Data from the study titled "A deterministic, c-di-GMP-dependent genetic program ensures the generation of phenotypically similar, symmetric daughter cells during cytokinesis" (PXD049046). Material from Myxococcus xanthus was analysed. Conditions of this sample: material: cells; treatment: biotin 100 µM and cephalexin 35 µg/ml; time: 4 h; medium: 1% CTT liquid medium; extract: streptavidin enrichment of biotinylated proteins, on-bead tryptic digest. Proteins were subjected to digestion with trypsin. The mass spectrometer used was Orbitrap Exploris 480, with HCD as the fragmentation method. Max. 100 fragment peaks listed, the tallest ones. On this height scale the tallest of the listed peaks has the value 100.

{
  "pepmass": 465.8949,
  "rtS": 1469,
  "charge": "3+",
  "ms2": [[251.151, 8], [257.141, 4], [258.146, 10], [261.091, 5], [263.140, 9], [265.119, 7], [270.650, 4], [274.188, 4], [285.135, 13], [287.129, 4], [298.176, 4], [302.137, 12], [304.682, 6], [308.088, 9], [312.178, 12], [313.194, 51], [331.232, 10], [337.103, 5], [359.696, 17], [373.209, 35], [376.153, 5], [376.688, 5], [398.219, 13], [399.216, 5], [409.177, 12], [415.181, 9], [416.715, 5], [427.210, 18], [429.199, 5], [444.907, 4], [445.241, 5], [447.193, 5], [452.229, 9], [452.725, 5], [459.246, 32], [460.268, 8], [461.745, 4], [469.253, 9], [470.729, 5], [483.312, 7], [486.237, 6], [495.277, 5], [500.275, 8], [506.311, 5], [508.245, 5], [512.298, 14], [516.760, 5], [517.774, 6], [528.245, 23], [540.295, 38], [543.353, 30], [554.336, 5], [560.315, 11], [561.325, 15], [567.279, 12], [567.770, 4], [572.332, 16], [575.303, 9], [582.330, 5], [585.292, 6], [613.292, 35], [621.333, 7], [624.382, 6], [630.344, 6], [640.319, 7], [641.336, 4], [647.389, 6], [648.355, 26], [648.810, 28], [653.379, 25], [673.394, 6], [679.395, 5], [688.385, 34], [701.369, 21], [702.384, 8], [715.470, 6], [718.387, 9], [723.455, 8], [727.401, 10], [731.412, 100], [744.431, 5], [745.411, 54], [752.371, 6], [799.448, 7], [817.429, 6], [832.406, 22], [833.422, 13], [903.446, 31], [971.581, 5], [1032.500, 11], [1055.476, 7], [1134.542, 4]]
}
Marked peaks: 459.246 = y_3, 903.446 = y_7, 648.810 = y_10(2+), 832.406 = y_6, 701.369 = y_5, 572.332 = y_4, 567.279 = y_9(2+), 312.178 = y_2, 1032.500 = y_8, 452.229 = y_7(2+), 263.140 = b_2, 416.715 = y_6(2+), 516.760 = y_8(2+), 508.245 = y_8-NH3(2+)
Call: VYTEAMEIFHR
Conf.: 99%
PTMs: none; Share of listed intensity explained: 19%; Cleavages seen: 9 of 10; Neutral mass: 1394.663 Da; Cleavage: one end was not made by the enzyme; Order not shown by the fragments: H10-R11